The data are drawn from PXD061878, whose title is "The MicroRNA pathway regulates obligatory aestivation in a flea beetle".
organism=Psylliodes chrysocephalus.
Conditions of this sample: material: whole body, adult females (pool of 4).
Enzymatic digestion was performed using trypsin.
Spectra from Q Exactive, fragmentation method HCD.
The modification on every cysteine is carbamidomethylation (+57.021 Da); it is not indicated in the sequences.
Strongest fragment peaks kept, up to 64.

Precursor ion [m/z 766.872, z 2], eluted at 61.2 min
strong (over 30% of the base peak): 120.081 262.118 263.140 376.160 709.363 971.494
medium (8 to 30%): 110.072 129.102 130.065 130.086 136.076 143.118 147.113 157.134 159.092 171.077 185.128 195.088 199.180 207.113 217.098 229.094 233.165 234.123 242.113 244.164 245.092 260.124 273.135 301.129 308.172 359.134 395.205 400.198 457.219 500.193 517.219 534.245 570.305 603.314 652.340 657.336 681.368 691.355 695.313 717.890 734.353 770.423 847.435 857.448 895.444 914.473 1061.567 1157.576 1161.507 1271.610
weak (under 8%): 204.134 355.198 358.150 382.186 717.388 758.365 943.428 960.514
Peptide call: FNNWGGSLSIGHPF
Certainty: near certain, 99%
Modified residues: none
Elemental formula: C72H97N19O19
Calculated mass: 1531.7208 Da
Matched intensity: 61%
Bonds covered: 11 of 13
Taxon: Psylliodes chrysocephalus
Measured neutral mass: 1531.729 Da
Peptide ends: one end was not made by the enzyme
Identified fragments: 110.07 -> immonium H | 120.08 -> immonium F | 159.09 -> immonium W | 195.09 -> GH internal | 229.09 -> NN internal | 234.12 -> a2 | 245.09 -> b2-NH3 | 262.12 -> b2 | 263.14 -> y2 | 273.14 -> NW-CO internal | 301.13 -> NW internal | 308.17 -> IGH internal | 358.15 -> b3-H2O | 359.13 -> b3-NH3 | 376.16 -> b3 | 382.19 -> y3-H2O | 395.21 -> SIGH internal | 400.20 -> y3 | 457.22 -> y4 | 570.31 -> y5 | 657.34 -> y6 | 770.42 -> y7 | 857.45 -> y8 | 914.47 -> y9 | 971.49 -> y10 | 1157.58 -> y11 | 1271.61 -> y12